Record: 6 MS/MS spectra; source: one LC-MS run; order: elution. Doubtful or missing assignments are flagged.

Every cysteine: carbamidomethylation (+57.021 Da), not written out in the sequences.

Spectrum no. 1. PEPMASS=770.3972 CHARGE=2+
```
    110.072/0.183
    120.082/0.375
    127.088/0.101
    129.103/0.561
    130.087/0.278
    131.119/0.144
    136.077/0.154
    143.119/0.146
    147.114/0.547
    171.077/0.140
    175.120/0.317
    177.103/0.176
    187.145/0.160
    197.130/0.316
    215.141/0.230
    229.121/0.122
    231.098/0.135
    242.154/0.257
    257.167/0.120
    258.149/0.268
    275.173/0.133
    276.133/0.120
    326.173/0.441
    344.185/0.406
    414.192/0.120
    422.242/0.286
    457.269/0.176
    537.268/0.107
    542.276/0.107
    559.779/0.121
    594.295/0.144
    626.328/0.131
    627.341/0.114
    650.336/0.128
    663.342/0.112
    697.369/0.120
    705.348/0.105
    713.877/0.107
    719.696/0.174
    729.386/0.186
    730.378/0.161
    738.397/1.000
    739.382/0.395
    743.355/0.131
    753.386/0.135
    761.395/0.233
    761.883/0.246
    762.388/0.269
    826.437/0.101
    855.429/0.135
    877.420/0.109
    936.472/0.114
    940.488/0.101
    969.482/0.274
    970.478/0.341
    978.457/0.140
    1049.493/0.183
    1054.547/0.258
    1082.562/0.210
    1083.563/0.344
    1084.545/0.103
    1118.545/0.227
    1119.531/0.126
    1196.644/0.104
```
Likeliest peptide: LQTM[Oxidation]K[Methyl]EELDFQK
Confidence in the match: likely
Alternative assignments: LQTM[Oxidation]KE[Methyl]ELDFQK [long shot]
Too few site-determining ions to place the modification firmly.
Observed mass: 1538.780 Da
Explained peaks under the best match: 120.082 -> immonium F, 129.103 -> y1-H2O, 130.087 -> y1-NH3, 147.114 -> y1, 242.154 -> b2, 258.149 -> y2-NH3, 275.173 -> y2, 326.173 -> b3-NH3, 422.242 -> y3, 537.268 -> y4, 559.779 -> b9^2, 705.348 -> y11-NH3^2, 738.397 -> precursor-CH4SO^2, 761.395 -> b6, 761.883 -> precursor-NH3^2, 762.388 -> precursor-NH3^2 13C, 826.437 -> b7-CH4SO, 1054.547 -> b9-CH4SO, 1118.545 -> b9

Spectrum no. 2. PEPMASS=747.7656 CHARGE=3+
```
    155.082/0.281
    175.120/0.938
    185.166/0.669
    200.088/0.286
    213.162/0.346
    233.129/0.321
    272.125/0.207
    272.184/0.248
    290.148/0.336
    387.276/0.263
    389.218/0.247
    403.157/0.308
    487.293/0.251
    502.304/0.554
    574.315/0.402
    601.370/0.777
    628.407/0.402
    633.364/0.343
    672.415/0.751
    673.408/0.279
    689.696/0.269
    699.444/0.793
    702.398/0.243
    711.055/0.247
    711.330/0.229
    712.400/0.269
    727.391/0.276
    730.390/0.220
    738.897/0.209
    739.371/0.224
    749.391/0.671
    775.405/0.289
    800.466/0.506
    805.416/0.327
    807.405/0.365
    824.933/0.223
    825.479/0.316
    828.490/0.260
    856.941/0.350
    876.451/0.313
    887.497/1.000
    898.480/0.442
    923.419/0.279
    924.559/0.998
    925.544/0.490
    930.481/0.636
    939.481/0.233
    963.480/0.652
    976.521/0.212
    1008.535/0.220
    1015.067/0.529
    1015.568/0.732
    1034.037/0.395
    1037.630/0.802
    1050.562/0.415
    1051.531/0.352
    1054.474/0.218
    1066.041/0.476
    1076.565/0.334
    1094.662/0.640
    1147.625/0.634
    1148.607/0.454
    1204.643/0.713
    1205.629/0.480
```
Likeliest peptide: VISTAK[Dimethyl]APGAIGPYSQAVLVDR
Confidence in the match: very likely
Modified residues: dimethylation on K6
Elemental formula: C101H169N27O30
Bonds covered: 15 of 21
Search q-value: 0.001
Observed mass: 2240.275 Da
Explained peaks: 155.082 -> int. PG, 175.120 -> y1, 185.166 -> a2, 213.162 -> b2, 290.148 -> y2, 389.218 -> y3, 502.304 -> y4, 574.315 -> y10^2, 601.370 -> y5, 628.407 -> b6, 672.415 -> y6, 699.444 -> b7, 712.400 -> b15-H2O^2, 800.466 -> y7, 887.497 -> y8, 924.559 -> b10, 1015.067 -> y20^2, 1015.568 -> y20^2 13C, 1037.630 -> b11, 1050.562 -> y9, 1094.662 -> b12, 1147.625 -> y10, 1204.643 -> y11

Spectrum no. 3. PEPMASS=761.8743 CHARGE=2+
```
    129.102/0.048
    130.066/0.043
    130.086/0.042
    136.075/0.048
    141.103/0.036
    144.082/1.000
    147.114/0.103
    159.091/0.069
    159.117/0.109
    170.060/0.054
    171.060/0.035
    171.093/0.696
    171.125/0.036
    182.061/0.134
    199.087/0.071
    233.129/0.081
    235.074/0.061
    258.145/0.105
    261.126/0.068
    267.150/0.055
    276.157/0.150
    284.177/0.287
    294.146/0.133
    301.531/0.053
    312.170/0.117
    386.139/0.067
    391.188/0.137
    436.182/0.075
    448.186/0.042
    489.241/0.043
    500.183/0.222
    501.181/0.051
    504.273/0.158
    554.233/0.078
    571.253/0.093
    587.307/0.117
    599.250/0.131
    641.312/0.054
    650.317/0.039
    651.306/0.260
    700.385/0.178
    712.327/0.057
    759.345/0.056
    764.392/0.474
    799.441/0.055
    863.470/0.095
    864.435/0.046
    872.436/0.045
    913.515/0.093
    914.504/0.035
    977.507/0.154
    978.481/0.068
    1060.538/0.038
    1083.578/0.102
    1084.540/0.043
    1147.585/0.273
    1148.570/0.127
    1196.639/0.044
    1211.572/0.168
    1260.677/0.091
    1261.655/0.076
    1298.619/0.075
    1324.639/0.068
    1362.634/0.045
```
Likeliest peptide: [Formyl]-WLSMNVLM[Oxidation]LDEK
Confidence in the match: very likely
Modified residues: formylation on the N-terminus and oxidation on M8
Elemental formula: C67H107N15O21S2
Bonds covered: 8 of 11
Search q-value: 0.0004
Observed mass: 1521.734 Da
Explained peaks: 129.102 -> y1-H2O, 130.086 -> y1-NH3, 147.114 -> y1, 159.091 -> immonium W, 258.145 -> y2-H2O, 276.157 -> y2, 391.188 -> y3, 489.241 -> int. LM[Oxidation]LD, 504.273 -> y4, 587.307 -> y5-CH4SO, 651.306 -> y5, 759.345 -> b6, 764.392 -> y6, 863.470 -> y7, 872.436 -> b7, 977.507 -> y8

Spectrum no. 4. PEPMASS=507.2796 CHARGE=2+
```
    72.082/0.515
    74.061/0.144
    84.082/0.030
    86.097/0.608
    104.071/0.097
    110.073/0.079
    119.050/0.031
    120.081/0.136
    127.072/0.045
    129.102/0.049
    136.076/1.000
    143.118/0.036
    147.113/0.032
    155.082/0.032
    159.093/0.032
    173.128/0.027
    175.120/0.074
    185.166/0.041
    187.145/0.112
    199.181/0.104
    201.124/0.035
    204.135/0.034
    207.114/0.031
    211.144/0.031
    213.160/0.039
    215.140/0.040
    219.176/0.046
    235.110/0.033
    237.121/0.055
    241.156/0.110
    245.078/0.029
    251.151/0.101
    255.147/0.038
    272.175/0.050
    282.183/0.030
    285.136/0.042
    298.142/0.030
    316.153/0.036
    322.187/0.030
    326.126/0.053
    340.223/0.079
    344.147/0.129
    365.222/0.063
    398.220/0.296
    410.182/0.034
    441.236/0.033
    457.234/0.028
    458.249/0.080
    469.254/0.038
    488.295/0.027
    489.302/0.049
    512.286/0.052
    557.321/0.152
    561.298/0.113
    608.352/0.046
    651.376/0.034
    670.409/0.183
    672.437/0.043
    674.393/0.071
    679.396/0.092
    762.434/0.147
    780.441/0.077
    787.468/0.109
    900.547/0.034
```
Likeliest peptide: [Formyl]-DTVIVWPR
Confidence in the match: very likely
Modified residues: formylation on the N-terminus
Elemental formula: C47H72N12O13
Bonds covered: 6 of 7
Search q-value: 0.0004
Observed mass: 1012.545 Da
Explained peaks: 72.082 -> immonium V, 74.061 -> immonium T, 86.097 -> immonium L/I, 159.093 -> immonium W, 175.120 -> y1, 245.078 -> b2, 255.147 -> y2-NH3, 272.175 -> y2, 316.153 -> a3, 344.147 -> b3, 457.234 -> b4, 458.249 -> y3, 557.321 -> y4, 670.409 -> y5

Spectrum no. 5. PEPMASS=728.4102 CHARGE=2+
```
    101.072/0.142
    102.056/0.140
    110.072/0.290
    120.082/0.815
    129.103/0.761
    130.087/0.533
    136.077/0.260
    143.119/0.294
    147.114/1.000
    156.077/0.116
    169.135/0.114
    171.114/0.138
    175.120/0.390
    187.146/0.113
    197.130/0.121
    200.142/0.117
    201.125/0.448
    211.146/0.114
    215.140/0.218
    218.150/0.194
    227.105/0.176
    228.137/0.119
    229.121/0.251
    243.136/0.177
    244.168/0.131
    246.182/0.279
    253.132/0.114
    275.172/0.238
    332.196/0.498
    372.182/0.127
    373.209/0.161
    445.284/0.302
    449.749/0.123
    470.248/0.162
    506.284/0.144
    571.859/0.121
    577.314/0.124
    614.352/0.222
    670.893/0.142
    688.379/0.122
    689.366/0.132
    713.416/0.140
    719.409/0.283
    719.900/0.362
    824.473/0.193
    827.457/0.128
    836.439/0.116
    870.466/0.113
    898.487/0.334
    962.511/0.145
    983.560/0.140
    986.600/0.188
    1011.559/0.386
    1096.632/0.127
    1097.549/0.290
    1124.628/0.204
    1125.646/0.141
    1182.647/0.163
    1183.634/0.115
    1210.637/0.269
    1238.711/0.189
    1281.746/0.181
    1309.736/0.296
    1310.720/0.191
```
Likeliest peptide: DIFNK[Methyl]GFGFGLVK
Confidence in the match: very likely
Modified residues: methylation on K5
Elemental formula: C71H106N16O17
Bonds covered: 8 of 12
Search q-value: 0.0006
Observed mass: 1454.806 Da
Explained peaks: 120.082 -> immonium F, 129.103 -> y1-H2O, 130.087 -> y1-NH3, 147.114 -> y1, 201.125 -> a2, 229.121 -> b2, 246.182 -> y2, 614.352 -> y11^2, 670.893 -> y12^2, 689.366 -> b6, 719.409 -> precursor-H2O^2, 719.900 -> precursor-NH3^2, 824.473 -> y8, 836.439 -> b7, 1097.549 -> b10, 1210.637 -> b11

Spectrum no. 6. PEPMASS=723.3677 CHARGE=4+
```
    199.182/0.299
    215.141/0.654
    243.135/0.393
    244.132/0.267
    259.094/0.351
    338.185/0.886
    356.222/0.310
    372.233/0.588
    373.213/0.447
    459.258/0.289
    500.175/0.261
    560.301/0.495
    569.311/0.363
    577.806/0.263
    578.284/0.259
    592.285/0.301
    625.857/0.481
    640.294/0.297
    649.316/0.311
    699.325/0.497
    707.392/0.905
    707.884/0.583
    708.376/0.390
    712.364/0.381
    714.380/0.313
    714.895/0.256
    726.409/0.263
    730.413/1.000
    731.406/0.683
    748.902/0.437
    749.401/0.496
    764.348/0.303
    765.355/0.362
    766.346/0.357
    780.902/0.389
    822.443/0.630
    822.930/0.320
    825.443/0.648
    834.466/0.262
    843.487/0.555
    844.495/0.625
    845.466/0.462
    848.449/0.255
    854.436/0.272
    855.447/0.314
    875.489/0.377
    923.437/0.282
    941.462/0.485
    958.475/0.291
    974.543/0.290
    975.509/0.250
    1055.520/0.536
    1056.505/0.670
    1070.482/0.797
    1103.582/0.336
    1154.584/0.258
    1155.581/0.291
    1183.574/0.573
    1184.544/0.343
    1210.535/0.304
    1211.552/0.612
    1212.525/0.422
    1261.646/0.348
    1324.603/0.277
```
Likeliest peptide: DGTTHQTSLELFM[Oxidation]YLNEVAGK[Methyl]HGVGR
Confidence in the match: long shot
Alternative assignments: DGTTHQTSLELFM[Oxidation]YLNE[Methyl]VAGKHGVGR [long shot]
Too few site-determining ions to place the modification firmly.
Observed mass: 2889.442 Da
Explained peaks under the best match: 560.301 -> y11-H2O^2, 569.311 -> y11^2, 592.285 -> b11^2, 625.857 -> y12^2, 707.392 -> y13^2, 748.902 -> y14-CH4SO^2, 749.401 -> y14-CH4SO^2 13C, 780.902 -> y14^2, 822.443 -> y15-CH4SO^2, 854.436 -> y15^2, 923.437 -> b9-H2O, 975.509 -> y17^2, 1070.482 -> b10, 1183.574 -> b11

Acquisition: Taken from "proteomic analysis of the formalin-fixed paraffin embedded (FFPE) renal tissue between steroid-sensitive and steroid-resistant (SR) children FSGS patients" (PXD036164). Sample source (organism): Homo sapiens. Sample conditions: material: kidney biopsy, formalin-fixed paraffin-embedded; clinical group: focal segmental glomerulosclerosis (children). Digestion enzyme: trypsin. Tandem mass spectra were obtained on Q Exactive HF by means of HCD fragmentation.